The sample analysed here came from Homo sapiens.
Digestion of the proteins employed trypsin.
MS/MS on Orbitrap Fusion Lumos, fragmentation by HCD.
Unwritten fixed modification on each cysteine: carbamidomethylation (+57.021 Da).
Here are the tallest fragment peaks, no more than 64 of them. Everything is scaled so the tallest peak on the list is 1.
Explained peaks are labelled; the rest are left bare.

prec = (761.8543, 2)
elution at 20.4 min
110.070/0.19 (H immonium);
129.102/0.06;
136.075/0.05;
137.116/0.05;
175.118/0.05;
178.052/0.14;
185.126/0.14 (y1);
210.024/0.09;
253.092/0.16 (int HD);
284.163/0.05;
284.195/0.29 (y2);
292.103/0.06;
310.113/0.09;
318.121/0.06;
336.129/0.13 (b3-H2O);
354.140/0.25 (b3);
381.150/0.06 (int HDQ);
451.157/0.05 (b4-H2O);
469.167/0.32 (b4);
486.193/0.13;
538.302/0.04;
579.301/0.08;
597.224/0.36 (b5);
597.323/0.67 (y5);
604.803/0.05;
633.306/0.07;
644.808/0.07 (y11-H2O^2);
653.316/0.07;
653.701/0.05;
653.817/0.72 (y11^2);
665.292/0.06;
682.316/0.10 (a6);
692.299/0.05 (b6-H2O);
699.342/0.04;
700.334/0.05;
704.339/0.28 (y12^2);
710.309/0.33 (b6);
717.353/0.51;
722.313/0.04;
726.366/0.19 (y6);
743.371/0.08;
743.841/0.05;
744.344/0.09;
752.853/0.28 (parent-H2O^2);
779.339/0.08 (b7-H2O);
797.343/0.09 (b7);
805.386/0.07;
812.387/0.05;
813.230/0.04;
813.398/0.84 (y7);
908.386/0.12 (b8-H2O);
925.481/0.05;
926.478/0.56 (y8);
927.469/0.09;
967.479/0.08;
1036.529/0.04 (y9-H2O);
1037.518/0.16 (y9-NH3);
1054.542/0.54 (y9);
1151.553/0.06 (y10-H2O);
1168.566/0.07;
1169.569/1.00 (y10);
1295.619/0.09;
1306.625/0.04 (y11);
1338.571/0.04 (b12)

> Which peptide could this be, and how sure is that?
DTHDQLSEPSEVR(+10.01)
Posterior probability: 0.99
Runners-up: none close

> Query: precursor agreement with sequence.
The error is +0.4 ppm, given a calculated m/z of 761.8540.

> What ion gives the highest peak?
The peak at m/z 1169.569 is the ion y10, which here means the last 10 residues (DQLSEPSEVR), charge 1+.

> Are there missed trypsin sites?
Zero.

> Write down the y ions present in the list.
y1, y2, y5, y6, y7, y8, y9, y10, y11 and y12.